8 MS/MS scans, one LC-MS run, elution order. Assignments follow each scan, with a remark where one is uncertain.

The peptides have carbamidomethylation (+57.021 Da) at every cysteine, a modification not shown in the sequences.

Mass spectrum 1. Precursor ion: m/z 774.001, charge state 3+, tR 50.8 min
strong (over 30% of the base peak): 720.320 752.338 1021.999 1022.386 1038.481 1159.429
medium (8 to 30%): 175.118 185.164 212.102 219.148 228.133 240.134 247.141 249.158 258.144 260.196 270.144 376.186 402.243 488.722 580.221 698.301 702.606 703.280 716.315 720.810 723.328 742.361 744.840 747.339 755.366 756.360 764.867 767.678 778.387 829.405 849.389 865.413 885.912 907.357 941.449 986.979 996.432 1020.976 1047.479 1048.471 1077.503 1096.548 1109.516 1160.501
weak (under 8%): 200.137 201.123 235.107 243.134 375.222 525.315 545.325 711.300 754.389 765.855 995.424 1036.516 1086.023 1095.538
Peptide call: RSEDEVIM[Oxidation]ALHDCDDDLNR isolated at M+1
Confidence: 99%
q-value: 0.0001
Annotation:
752.338 p-CH4SO+++
1159.429 y9
1022.386 y8
829.405 b7
402.243 y3
175.118 y1
716.315 b6
580.221 y9++
747.339 y6
907.357 y7
767.678 p-H2O+++
698.301 b6-H2O
488.722 b8++
1047.479 b9

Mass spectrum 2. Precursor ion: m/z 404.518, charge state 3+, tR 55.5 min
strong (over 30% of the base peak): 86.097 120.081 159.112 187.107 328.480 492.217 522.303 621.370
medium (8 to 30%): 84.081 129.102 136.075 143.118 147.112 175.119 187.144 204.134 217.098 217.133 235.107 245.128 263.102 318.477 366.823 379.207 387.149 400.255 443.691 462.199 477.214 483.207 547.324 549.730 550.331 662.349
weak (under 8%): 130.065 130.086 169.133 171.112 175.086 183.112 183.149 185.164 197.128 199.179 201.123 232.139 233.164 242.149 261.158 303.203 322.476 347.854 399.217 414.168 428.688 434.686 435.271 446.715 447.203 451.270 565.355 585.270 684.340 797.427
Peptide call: LDPLEACISR with a calcium ion in place of two protons (+37.947 Da); the site is not settled
Confidence: 60%
Alternatives: another sequence or form (confidence 40%)
Annotation:
328.480 y8+++
86.097 immonium L/I
492.217 y8++
443.691 y7++
175.119 y1
366.823 y9+++
483.207 y8-H2O++
549.730 y9++
387.149 y6++
201.123 a2
434.686 y7-H2O++

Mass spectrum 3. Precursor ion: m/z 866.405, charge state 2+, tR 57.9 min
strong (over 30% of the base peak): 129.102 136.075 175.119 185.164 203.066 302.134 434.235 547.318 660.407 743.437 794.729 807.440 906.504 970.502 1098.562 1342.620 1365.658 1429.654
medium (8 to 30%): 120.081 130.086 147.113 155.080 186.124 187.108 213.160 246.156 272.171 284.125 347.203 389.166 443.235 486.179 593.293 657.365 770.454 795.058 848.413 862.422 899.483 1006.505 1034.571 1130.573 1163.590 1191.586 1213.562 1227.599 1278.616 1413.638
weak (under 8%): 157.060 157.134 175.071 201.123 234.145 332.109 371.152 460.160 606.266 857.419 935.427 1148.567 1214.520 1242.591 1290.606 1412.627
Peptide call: SDVSDEQYM[Oxidation]ILSTAR isolated at M+1
Confidence: 99%
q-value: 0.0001
Annotation:
434.235 y4
547.318 y5
970.502 y8
203.066 b2
906.504 y8-CH4SO
807.440 y7
302.134 b3
660.407 y6
136.075 immonium Y
1098.562 y9
1342.620 y11
175.119 y1
1429.654 y12
1365.658 y12-CH4SO
743.437 y7-CH4SO
1227.599 y10
347.203 y3
187.108 VS internal
246.156 y2
1413.638 y12-NH3 isotope
486.179 b5-H2O
284.125 b3-H2O
389.166 b4
175.071 a2
1412.627 y12-NH3
201.123 LS internal
332.109 SDE internal
371.152 b4-H2O

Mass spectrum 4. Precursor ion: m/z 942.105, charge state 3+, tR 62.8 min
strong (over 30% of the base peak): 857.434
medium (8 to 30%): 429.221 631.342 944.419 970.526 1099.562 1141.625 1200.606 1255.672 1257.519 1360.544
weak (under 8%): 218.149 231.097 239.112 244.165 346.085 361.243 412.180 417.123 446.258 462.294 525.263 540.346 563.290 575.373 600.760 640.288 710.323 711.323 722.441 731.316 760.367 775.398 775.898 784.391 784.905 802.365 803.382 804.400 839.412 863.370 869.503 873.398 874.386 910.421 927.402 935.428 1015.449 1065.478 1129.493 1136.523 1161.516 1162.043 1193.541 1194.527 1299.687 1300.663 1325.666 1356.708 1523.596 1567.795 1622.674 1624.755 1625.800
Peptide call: GDKLDDSAAAADDDYVTEIPEGQIDAK isolated at M+2
Confidence: 99%
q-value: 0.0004
Annotation:
857.434 y8
1200.606 y11
970.526 y9
1099.562 y10
1360.544 b14
631.342 y6
429.221 y8++
944.419 b10
640.288 PEGQID internal
873.398 b9
1015.449 b11
231.097 TE internal
1299.687 y12
1523.596 b15
1622.674 b16
412.180 PEGQ internal
218.149 y2
839.412 y8-H2O
731.316 b7
446.258 y4
802.365 b8
346.085 DDD internal
525.263 PEGQI internal
417.123 ADDD internal
935.428 p-H2O+++
927.402 b10-NH3

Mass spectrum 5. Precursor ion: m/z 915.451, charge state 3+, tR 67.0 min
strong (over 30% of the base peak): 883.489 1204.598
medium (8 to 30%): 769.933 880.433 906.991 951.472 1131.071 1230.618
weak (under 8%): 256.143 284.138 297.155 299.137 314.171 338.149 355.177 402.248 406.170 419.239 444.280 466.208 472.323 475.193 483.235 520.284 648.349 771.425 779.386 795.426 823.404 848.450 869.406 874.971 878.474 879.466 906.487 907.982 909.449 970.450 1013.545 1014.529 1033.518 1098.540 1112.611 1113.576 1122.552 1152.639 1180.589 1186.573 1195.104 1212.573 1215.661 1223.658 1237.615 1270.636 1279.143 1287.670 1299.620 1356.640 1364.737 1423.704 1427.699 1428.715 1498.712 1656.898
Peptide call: WPAQPVRPNAQAAGSNFATMQTPFR isolated at M+1
Confidence: 99%
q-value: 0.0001
Annotation:
1131.071 y21++
1230.618 y23++
951.472 y8
880.433 y7
1279.143 y24++
1356.640 y12
1098.540 y9
297.155 PAQ internal
355.177 b3
779.386 y6
1195.104 y22++
483.235 b4
1122.552 y21-NH3++
1427.699 y13
466.208 b4-NH3
419.239 y3
1212.573 y10
648.349 y5
909.449 p-NH3+++
256.143 a2
1186.573 y22-NH3++
823.404 b16++
520.284 y4
1299.620 y11
1498.712 y14
284.138 b2
406.170 GSNF internal
1270.636 y24-NH3++

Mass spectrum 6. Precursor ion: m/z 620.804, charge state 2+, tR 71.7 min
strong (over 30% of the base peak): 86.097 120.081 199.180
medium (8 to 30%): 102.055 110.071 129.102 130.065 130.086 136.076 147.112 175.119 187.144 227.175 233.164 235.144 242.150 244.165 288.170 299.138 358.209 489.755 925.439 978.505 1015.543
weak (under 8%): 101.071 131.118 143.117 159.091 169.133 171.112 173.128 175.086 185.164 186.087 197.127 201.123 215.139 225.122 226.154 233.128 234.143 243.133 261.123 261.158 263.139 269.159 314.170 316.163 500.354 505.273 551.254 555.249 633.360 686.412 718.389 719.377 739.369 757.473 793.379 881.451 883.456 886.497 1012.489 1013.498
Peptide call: LW[Oxidation]GESFFNPK
Confidence: 75%
Alternatives: another sequence or form (confidence 25%)
Annotation:
86.097 immonium L/I
120.081 immonium F
129.102 y1-H2O
925.439 y8
244.165 y2
147.112 y1
288.170 a2
130.086 y1-NH3
358.209 y3
102.055 immonium E
739.369 y6
555.249 y9-H2O++
316.163 b2
159.091 immonium W
226.154 y2-H2O
505.273 y4

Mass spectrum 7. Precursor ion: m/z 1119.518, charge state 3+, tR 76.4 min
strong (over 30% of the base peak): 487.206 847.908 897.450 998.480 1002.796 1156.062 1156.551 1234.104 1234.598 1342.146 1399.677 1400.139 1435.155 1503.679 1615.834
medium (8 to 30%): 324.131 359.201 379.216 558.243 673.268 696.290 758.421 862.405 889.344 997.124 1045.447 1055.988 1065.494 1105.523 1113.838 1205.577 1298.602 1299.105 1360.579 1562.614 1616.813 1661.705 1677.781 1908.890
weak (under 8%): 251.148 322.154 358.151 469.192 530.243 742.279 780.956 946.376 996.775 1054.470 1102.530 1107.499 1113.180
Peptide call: YWHADSEGVTVDSDVPACGFYLELREPSR isolated at M+1
Confidence: 99%
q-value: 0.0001
Annotation:
487.206 b3
1002.796 y27+++
897.450 y15++
1234.598 y22++ isotope
998.480 y17++
1435.155 y26++
1234.104 y22++
1399.677 y25++
1342.146 y24++
847.908 y14++
1156.062 y20++
1503.679 y27++
1045.447 b9
558.243 b4
1055.988 y18++
673.268 b5
1299.105 y23++ isotope
1661.705 b15
1562.614 b14
324.131 HAD internal
1205.577 y21++
379.216 y6++
1360.579 b12
359.201 y3
889.344 b7
1298.602 y23++
1677.781 y14-NH3
1105.523 y19++
1908.890 y16
1113.180 p-H2O+++
322.154 a2
946.376 b8
469.192 b3-H2O
742.279 b6-H2O

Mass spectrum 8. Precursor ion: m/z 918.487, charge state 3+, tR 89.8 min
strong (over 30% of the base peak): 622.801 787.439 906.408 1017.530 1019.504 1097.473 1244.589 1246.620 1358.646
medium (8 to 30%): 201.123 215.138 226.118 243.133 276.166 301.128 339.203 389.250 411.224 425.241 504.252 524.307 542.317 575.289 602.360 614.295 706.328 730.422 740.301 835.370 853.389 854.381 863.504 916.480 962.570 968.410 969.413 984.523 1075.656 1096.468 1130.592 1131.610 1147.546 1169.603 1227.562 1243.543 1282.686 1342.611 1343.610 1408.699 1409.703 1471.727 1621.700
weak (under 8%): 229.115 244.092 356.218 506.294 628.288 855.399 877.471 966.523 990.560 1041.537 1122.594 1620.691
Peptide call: ELISVLEEAGQIINPQLAEMANSQR
Confidence: 90%
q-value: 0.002
Annotation:
906.408 y8
1358.646 y12
622.801 y11++
835.370 y7
226.118 PQ internal
243.133 b2
706.328 y6
575.289 y5
524.307 b5-H2O
1169.603 b11
215.138 a2
1471.727 y13
504.252 y4
1282.686 b12
339.203 PQL internal
201.123 IS internal
984.523 b9
425.241 b4-H2O
1147.546 y10
542.317 b5
614.295 y11-NH3++
1041.537 b10
356.218 b3

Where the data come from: The sample is from Nasonia vitripennis. Proteins were cut into peptides with trypsin. Source instrument: Q Exactive HF.